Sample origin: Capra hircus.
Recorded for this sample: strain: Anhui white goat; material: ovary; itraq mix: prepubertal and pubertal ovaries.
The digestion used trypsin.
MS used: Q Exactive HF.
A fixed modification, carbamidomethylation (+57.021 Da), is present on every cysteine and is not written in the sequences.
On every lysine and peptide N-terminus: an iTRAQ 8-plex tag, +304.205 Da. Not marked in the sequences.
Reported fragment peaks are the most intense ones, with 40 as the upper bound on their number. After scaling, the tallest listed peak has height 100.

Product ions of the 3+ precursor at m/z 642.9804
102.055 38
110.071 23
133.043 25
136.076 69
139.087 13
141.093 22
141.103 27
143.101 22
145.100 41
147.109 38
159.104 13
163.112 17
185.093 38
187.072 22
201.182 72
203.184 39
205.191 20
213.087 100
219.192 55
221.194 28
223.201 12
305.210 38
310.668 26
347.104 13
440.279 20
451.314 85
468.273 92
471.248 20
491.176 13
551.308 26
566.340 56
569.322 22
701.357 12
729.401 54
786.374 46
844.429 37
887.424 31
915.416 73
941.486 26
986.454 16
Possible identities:
  YTCGEAPDYDK: 99%
Modified residues: only the fixed ones; Monoisotopic mass: 1925.9291 Da; Explained intensity: 68%; Bonds covered: 9 of 10; Order taken from the database: C3-G4
Marked peaks: Imm-E at 102.055 | Imm-C(cam) at 133.043 | Imm-Y at 136.076 | int(PD-CO) at 185.093 | int(GE) at 187.072 | int(PD) at 213.087 | tag ion at 305.210 | int(CGE) at 347.104 | a1 at 440.279 | y1 at 451.314 | b1 at 468.273 | y5²⁺ at 471.248 | int(PDYD) at 491.176 | b2-H2O at 551.308 | y2 at 566.340 | b2 at 569.322 | a3 at 701.357 | y3 at 729.401 | b4 at 786.374 | y4 at 844.429 | a5 at 887.424 | b5 at 915.416 | y5 at 941.486 | b6 at 986.454